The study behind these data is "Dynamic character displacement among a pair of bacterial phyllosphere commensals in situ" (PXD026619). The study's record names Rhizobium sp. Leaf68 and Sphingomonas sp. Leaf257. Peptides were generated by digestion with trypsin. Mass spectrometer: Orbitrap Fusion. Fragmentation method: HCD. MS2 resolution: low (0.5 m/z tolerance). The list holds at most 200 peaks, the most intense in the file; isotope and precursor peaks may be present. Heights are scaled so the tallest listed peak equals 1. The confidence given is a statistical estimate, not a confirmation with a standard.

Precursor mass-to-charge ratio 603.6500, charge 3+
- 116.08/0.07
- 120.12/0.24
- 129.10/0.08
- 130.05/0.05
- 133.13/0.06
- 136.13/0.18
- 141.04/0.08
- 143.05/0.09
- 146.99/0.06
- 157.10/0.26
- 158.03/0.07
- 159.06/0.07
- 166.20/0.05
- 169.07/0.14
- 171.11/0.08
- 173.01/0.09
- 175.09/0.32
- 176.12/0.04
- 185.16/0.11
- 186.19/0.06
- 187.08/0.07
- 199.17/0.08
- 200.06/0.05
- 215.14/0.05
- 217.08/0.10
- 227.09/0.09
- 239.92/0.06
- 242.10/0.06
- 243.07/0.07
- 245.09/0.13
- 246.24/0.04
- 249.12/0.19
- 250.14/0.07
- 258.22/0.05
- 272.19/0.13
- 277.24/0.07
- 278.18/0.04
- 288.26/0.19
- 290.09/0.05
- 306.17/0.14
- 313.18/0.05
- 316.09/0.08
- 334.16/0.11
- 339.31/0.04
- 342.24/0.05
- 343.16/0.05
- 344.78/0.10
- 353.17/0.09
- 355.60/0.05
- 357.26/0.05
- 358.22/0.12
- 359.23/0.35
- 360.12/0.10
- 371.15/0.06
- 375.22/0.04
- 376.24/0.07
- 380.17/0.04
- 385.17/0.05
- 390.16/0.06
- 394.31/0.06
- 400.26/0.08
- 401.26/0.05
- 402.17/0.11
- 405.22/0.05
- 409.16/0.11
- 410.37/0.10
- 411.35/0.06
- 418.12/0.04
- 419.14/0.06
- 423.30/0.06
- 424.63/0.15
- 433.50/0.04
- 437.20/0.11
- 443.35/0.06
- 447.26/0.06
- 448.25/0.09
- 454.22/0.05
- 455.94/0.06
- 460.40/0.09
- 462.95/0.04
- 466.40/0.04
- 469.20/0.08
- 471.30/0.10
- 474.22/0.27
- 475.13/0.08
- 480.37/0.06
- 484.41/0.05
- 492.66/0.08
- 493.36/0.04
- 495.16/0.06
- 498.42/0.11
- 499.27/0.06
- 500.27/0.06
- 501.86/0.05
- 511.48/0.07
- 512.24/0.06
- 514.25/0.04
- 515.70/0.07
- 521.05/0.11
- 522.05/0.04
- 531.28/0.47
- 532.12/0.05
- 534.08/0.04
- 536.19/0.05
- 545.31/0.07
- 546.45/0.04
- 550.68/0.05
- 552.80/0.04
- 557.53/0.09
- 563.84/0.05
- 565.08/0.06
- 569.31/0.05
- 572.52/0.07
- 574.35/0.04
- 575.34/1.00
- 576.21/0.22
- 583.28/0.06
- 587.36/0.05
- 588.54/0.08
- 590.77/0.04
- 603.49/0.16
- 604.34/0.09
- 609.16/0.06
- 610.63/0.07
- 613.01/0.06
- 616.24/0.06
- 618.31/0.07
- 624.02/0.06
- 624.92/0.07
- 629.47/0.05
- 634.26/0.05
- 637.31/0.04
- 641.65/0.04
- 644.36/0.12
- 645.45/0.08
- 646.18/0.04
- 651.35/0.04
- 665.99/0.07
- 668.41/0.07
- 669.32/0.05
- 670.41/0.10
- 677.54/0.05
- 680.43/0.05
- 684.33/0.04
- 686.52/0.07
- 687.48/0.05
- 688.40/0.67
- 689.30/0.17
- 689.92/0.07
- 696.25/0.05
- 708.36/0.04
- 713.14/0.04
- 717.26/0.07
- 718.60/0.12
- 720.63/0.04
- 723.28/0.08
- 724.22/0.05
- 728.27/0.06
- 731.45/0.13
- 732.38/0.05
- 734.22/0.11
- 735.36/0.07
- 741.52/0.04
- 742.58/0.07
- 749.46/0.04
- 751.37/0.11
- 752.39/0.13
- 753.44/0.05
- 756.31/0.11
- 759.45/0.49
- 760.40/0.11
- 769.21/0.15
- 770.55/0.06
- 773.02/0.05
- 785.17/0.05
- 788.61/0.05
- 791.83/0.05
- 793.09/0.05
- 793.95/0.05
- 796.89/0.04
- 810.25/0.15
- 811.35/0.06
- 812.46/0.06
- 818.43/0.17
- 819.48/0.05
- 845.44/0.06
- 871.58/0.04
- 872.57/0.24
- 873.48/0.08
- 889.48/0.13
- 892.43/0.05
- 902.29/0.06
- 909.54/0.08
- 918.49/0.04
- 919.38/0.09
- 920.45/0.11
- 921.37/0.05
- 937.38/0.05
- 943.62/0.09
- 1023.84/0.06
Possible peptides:
* FWNYGTPALAITDALR (0.99)
Modified residues: none; Elemental formula: C85H125N21O23; Theoretical neutral mass: 1807.9257 Da; Precursor error: +1.4 ppm; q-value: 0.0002; From protein: Amino acid dehydrogenase (N4G62_07785, A0ABU5LPS3); Location: 45-60
Marked peaks: 120.12 immonium F; 136.13 immonium Y; 157.10 y1-H2O; 159.06 immonium W; 175.09 y1; 288.26 y2 or y5^2; 306.17 a2; 334.16 b2; 344.78 y6^2; 359.23 y3; 360.12 y3 iso1; 448.25 b3; 460.40 b8-H2O^2; 469.20 b8^2; 474.22 y4; 475.13 y4 iso1; 521.05 y10^2; 575.34 y5; 576.21 y5 iso1; 670.41 y6-H2O; 688.40 y6; 689.30 y6 iso1; 751.37 b6-H2O; 752.39 b14-H2O^2 or b6-NH3; 759.45 y7; 760.40 y7 iso1; 872.57 y8; 873.48 y8 iso1; 919.38 b8-H2O; 937.38 b8; 943.62 y9